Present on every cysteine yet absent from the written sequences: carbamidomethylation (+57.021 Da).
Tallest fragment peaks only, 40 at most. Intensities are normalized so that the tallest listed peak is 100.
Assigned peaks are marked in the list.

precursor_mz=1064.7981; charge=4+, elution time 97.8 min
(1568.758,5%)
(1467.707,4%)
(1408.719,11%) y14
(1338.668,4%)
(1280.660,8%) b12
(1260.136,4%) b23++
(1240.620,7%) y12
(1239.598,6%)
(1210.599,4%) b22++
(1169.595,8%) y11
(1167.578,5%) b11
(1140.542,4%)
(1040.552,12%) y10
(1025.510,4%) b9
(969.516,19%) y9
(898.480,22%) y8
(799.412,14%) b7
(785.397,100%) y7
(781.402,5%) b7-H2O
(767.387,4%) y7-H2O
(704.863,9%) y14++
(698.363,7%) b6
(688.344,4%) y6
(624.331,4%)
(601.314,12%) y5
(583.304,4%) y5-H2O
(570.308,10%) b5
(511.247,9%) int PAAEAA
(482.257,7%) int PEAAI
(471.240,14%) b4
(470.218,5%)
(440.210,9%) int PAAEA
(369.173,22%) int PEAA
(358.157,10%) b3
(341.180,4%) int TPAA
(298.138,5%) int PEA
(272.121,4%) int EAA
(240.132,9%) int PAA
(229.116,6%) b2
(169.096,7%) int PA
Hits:
#1 VEELVQTPEAAIPEAVEEKVEEVVETPAAEAAIPSPVEEK	almost certain
PTMs: none
Calculated monoisotopic mass: 4255.1523 Da
Precursor error: +2.6 ppm
Share of listed intensity explained: 92%
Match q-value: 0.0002
Source protein: Elongation factor Ts, mitochondrial (EFTS, A0A176WAV9)

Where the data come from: The sample was taken from Marchantia polymorpha. Experimental condition: run type: fraction series; material: thallus with rhizoids; pooled conditions: Tak-1, Tak-2, Mpfer-1, Mpmri-1; extract: strong cation exchange fractionation; fraction: SCX fraction 6. Proteolysis was carried out with trypsin. Fragmentation by HCD; spectra measured on Q Exactive Plus.